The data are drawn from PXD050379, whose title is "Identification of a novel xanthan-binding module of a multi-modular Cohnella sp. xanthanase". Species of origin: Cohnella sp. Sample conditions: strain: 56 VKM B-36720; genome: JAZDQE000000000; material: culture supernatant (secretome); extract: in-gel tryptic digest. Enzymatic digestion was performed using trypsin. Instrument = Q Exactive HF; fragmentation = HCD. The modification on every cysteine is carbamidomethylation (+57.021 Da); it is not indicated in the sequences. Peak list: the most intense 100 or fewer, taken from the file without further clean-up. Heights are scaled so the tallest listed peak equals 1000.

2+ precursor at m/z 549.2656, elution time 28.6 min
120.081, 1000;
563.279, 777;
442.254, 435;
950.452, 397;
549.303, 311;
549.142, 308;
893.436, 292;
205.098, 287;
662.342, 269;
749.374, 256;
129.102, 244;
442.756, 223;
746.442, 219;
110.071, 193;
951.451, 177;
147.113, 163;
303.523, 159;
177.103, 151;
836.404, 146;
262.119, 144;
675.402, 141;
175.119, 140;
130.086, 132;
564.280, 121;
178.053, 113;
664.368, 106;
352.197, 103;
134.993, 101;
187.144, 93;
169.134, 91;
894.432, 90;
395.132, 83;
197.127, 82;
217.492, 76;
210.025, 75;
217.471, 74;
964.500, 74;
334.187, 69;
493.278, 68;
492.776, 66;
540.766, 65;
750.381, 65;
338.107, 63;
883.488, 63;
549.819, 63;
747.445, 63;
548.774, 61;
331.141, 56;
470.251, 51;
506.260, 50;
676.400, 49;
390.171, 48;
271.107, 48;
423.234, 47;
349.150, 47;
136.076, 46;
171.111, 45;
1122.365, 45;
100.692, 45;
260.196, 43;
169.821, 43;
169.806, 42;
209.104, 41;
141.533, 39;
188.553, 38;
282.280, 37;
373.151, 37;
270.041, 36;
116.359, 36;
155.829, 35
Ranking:
* FGGSSVGTTER, very strong, 99%
PTMs: none
Theoretical neutral mass: 1096.5149 Da
Explained intensity: 47%
Cleavages seen: 8 of 10
Fragment matches: y1 (175.119), y4 (506.260), y5 (563.279), y6 (662.342), y7 (749.374), y8 (836.404), y9 (893.436), y10 (950.452), b2 (205.098), b3 (262.119), b4 (349.150), b4-18 (331.141), a2 (177.103), imm F (120.081), y5+i (564.280), y7+i (750.381), y9+i (894.432), y10+i (951.451)